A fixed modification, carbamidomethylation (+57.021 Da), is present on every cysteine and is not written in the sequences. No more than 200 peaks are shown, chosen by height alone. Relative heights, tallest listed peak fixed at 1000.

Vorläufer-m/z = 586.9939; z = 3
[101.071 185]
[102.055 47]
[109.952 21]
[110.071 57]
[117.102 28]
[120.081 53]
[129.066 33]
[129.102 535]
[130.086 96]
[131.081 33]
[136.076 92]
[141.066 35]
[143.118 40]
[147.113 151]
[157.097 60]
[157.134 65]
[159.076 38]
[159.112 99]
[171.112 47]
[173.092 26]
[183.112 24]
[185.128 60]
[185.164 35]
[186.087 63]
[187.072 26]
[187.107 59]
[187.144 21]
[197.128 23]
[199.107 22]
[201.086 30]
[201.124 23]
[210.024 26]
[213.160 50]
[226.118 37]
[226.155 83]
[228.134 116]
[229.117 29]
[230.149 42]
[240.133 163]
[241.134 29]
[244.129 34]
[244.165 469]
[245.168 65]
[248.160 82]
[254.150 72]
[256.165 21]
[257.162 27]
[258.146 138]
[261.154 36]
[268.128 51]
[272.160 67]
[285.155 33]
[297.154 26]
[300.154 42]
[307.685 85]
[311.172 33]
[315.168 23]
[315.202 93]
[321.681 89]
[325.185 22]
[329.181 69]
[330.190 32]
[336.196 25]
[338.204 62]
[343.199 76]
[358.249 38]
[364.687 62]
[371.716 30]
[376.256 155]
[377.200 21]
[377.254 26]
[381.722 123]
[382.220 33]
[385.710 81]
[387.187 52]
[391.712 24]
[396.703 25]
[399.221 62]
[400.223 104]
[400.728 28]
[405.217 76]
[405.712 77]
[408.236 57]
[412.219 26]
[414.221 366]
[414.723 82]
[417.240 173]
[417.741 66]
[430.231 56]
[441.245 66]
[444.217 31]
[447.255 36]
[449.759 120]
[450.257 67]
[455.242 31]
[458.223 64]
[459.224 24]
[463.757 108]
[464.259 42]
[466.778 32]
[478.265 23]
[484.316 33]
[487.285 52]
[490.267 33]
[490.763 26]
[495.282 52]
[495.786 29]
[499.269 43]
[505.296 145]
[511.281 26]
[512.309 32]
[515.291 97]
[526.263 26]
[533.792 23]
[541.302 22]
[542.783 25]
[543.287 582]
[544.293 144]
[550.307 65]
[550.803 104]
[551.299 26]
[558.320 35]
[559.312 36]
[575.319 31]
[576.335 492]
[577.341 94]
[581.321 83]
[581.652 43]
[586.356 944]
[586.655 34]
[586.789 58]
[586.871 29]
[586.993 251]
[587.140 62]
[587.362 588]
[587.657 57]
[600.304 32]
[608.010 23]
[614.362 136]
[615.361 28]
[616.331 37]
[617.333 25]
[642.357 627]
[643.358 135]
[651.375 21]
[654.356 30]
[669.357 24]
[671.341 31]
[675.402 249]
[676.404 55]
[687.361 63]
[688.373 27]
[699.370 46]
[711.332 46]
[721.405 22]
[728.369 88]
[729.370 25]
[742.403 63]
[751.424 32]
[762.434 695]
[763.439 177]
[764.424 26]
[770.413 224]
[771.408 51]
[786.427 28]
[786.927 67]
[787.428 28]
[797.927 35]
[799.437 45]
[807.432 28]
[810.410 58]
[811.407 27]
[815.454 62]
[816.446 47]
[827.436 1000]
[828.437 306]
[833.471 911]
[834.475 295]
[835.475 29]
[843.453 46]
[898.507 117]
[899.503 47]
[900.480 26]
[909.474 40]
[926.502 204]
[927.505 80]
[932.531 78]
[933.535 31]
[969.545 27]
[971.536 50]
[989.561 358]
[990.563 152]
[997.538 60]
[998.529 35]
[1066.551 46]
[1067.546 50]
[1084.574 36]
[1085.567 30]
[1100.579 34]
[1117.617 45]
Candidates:
  TREGVVQGVASVAEKTK | 0.99
Modified residues: none | Chemical formula: C74H131N23O26 | Mass error: -2.1 ppm | Bonds covered: 13 of 16 | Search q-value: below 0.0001 | From protein: Beta-synuclein (SNCB, Q16143) | Measured neutral mass: 1757.960 Da
Interpreted peaks: imm. Q at 101.071, imm. E at 102.055, y1-H2O+ at 129.102, y1-NH3+ at 130.086, int AS-CO at 131.081, int AS-H2O at 141.066, int VA-CO at 143.118, y1+ at 147.113, int GV at 157.097, int AS at 159.076, int SV-CO at 159.112, int VA at 171.112, int AE-CO at 173.092, int QG at 186.087, int EG at 187.072, int SV at 187.107, int AE at 201.086, int VQ at 228.134, y2-H2O+ at 230.149, int EK-H2O at 240.133, y2+ at 248.160, int GVV at 256.165, int EK at 258.146, int VQG at 285.155, int VAE at 300.154, int AEK-H2O at 311.172, int GVAS at 315.168, b6++ at 321.681, int AEK at 329.181, y6++ at 338.204, y3-H2O+ at 358.249, y3+ at 376.256, b7-NH3++ at 377.200, y7++ at 381.722, y7++ M+1 at 382.220, b7++ at 385.710, int SVAE at 387.187, b8-H2O++ at 405.217, b8-NH3++ at 405.712, y8-H2O++ at 408.236, b8++ at 414.221, b8++ M+1 at 414.723, y8++ at 417.240, y8++ M+1 at 417.741, int AEKT at 430.231, b4+ at 444.217, b9-NH3++ at 455.242, b9++ at 463.757, b9++ M+1 at 464.259, y9++ at 466.778, y4-H2O+ at 487.285, b10-H2O++ at 490.267, b10-H2O++ M+1 at 490.763, y10++ at 495.282, y10++ M+1 at 495.786, b10++ at 499.269, y4+ at 505.296, a5+ at 515.291, b5-NH3+ at 526.263, b5+ at 543.287, b5+ M+1 at 544.293, y11-H2O++ at 550.307, y11-NH3++ at 550.803, y5-H2O+ at 558.320, y11++ at 559.312, y5+ at 576.335, y5+ M+1 at 577.341, prec-NH3+++ at 581.321, prec-NH3+++ M+1 at 581.652, prec+++ at 586.993, a6+ at 614.362, a6+ M+1 at 615.361, b6+ at 642.357, b6+ M+1 at 643.358, y6+ at 675.402, y6+ M+1 at 676.404, y15-H2O++ at 742.403, y7+ at 762.434, y7+ M+1 at 763.439, b7+ at 770.413, b16-H2O++ at 797.927, a8+ at 799.437, b8-NH3+ at 810.410, b8-NH3+ M+1 at 811.407, y8-H2O+ at 815.454, y8-NH3+ at 816.446, b8+ at 827.436, b8+ M+1 at 828.437, y8+ at 833.471, y8+ M+1 at 834.475, y8+ M+2 at 835.475, a9+ at 898.507, a9+ M+1 at 899.503, b9-NH3+ at 909.474, b9+ at 926.502, b9+ M+1 at 927.505, y9+ at 932.531, y9+ M+1 at 933.535, a10+ at 969.545, y10+ at 989.561, y10+ M+1 at 990.563, b10+ at 997.538, b11-H2O+ at 1066.551, b11-NH3+ at 1067.546, b11+ at 1084.574, y11+ at 1117.617

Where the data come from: The sample comes from Homo sapiens. The sample: material: brain; extract: sarkosyl-insoluble fraction; clinical group: Parkinson's disease; method: label-free LC-MS/MS, Q Exactive Plus. Proteins were subjected to digestion with trypsin. Fragmented by HCD.